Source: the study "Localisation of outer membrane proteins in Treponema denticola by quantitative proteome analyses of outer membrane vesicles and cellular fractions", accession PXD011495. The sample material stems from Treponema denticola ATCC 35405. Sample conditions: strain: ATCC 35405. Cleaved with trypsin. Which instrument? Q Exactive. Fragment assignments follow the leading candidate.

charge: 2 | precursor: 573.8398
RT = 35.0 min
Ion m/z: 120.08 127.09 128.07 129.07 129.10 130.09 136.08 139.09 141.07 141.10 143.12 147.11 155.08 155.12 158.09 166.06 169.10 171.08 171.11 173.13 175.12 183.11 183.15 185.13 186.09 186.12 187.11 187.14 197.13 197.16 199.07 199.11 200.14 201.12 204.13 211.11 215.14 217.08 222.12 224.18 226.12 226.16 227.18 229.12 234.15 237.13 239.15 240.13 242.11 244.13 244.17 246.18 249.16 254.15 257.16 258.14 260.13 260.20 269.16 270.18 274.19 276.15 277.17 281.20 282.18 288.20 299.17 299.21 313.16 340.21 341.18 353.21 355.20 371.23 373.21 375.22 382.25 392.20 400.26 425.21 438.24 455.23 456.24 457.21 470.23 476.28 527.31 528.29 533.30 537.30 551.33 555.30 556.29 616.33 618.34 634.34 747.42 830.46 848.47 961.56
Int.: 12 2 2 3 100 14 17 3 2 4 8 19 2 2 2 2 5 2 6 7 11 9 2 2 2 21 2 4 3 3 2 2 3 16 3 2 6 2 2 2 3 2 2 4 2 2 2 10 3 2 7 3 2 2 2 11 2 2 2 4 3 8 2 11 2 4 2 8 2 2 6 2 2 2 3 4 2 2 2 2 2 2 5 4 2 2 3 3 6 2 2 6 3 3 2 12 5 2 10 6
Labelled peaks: 147.11 y1+ +K, 276.15 y2+ +E, 375.22 y3+ +V, 476.28 y4+ +T, 533.30 y5+ +G, 634.34 y6+ +T, 747.42 y7+ +I, 848.47 y8+ +T, 961.56 y9+ +L, 186.12 b2+ +GK, 299.21 b3+ +L, 400.26 b4+ +T, 129.10 y1-H2O+, 130.09 y1-NH3+, 258.14 y2-H2O+, 616.33 y6-H2O+, 830.46 y8-H2O+, 169.10 b2-NH3+, 281.20 b3-H2O+, 282.18 b3-NH3+, 382.25 b4-H2O+, 242.11 TGT-H2O internal, 260.13 TGT internal, 373.21 TITG internal
Call: GKLTITGTVEK
Confidence in the match: very high
Other possibilities: n/a
Modified residues: none | Calculated monoisotopic mass: 1145.6656 Da | Bond coverage: 9 of 10 | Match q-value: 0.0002 | Protein's organism: Treponema denticola | Precursor neutral mass: 1145.665 Da